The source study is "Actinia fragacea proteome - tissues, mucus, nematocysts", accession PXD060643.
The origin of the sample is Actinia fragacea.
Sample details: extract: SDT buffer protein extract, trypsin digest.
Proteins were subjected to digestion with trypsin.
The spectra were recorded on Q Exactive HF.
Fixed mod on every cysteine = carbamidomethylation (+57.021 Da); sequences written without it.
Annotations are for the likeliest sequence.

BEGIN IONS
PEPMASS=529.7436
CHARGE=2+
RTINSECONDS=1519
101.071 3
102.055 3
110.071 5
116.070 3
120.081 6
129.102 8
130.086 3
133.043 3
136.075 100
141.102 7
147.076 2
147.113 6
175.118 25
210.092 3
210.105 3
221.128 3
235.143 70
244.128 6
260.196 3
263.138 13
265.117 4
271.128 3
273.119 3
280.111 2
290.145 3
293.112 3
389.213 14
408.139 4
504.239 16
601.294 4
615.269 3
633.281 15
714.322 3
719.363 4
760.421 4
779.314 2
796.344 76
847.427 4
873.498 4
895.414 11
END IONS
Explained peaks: {"175.118": "y1", "290.145": "y2", "389.213": "y3", "504.239": "y4", "633.281": "y5", "796.344": "y6", "895.414": "y7", "263.138": "b2", "273.119": "y2-NH3", "615.269": "y5-H2O", "779.314": "y6-NH3", "235.143": "a2", "265.117": "int(YE-CO)", "293.112": "int(YE)", "408.139": "int(YED)", "102.055": "imm. E", "136.075": "imm. Y"}
Candidates:
1. YVYEDVDR (confident)
Modified residues: none
Molecular formula: C47H67N11O17
Calculated monoisotopic mass: 1057.4716 Da
Matched intensity: 80%
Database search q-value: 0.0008
Source protein: Reticulocalbin-3 (LOC116296008, A0A6P8HWS6)
Position in protein: 107-114
Neutral mass: 1057.473 Da
Stretches of unproven order: none